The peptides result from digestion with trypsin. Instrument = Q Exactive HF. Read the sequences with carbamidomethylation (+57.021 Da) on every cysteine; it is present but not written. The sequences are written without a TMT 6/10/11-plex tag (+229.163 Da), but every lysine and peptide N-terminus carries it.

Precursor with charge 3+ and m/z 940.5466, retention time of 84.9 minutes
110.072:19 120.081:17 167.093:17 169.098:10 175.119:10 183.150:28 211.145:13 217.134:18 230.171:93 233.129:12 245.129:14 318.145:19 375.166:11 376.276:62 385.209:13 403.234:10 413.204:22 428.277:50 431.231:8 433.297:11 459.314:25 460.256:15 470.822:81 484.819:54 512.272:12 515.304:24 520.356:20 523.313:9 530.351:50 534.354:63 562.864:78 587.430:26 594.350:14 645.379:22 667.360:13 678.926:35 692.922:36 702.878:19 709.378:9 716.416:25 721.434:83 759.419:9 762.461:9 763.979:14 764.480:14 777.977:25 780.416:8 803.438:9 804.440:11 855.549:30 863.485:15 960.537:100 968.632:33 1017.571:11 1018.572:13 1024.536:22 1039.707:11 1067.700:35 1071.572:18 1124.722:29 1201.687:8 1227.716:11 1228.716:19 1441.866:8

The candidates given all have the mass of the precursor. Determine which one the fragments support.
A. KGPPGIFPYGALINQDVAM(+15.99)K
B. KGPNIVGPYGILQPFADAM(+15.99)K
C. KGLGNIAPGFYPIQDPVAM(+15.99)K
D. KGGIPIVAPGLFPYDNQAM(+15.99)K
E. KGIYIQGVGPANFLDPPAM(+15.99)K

KGPNIVGPYGILQPFADAM(+15.99)K, listed as B.

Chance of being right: 99%
Ions assigned: 120.081 is immonium F, 217.134 is int PF-CO, 230.171 is whole tag, 245.129 is int PF, 318.145 is int GPY, 375.166 is int GPYG, 376.276 is y1, 428.277 is b4++, 431.231 is int PYGI, 459.314 is y2-CH4SO, 484.819 is b5++, 523.313 is y2, 530.351 is y3-CH4SO, 534.354 is b6++, 562.864 is b7++, 587.430 is b1, 594.350 is y3, 645.379 is y4-CH4SO, 692.922 is b9++, 709.378 is y4, 716.416 is y5-CH4SO, 721.434 is b10++, 777.977 is b11++, 780.416 is y5, 855.549 is b4, 863.485 is y6-CH4SO, 960.537 is y7-CH4SO, 968.632 is b5, 1024.536 is y7, 1039.707 is a6, 1067.700 is b6, 1124.722 is b7, 1201.687 is y9-CH4SO, 1441.866 is b10